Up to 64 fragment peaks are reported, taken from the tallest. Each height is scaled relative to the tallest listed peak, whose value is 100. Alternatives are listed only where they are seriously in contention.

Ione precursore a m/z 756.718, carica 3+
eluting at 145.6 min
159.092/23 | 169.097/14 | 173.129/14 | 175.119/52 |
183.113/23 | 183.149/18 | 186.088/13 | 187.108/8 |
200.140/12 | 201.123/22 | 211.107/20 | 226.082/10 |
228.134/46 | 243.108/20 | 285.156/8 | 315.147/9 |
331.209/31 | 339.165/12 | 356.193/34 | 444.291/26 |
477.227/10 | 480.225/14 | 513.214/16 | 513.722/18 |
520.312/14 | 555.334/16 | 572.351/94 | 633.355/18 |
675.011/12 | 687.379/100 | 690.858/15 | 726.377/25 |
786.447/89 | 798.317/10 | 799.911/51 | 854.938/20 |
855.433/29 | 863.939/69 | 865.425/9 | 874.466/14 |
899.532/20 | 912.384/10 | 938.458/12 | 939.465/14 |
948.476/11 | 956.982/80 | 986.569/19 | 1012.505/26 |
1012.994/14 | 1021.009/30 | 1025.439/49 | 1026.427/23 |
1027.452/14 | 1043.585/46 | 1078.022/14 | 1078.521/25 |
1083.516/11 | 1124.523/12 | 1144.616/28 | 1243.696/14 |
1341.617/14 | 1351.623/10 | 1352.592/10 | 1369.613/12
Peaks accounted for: [(159.092, "immonium W"), (173.129, "internal VT-28"), (175.119, "y_1"), (183.113, "internal VT-18"), (200.140, "a_2"), (201.123, "internal VT"), (211.107, "b_2-17"), (228.134, "b_2"), (243.108, "internal NQ"), (315.147, "internal QW"), (331.209, "y_3"), (339.165, "b_3-17"), (356.193, "b_3"), (444.291, "y_4"), (572.351, "y_5"), (687.379, "y_6"), (690.858, "y_13^2"), (726.377, "y_14^2"), (786.447, "y_7"), (799.911, "y_15^2"), (854.938, "y_16-18^2"), (855.433, "y_16-17^2"), (863.939, "y_16^2"), (899.532, "y_8"), (956.982, "y_17^2"), (986.569, "y_9"), (1021.009, "y_18^2"), (1025.439, "b_8"), (1043.585, "y_10"), (1078.022, "y_19^2"), (1078.521, "y_19^2+i"), (1124.523, "b_9"), (1243.696, "y_12"), (1341.617, "a_12"), (1352.592, "b_12-17"), (1369.613, "b_12")]
Plausible peptides:
1) LNQWQFADVTGSLVDQLGVR and a sodium ion in place of a proton (+21.982 Da), position not fixed by the fragments (90%)
Precursor neutral mass: 2267.132 Da

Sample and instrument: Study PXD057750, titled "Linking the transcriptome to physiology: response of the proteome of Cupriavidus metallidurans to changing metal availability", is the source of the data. organism=Cupriavidus metallidurans CH34. Sample conditions: medium: Tris-buffered mineral salt medium with sodium gluconate. Cleavage enzyme: trypsin. MS/MS on Orbitrap Exploris 480, fragmentation by HCD.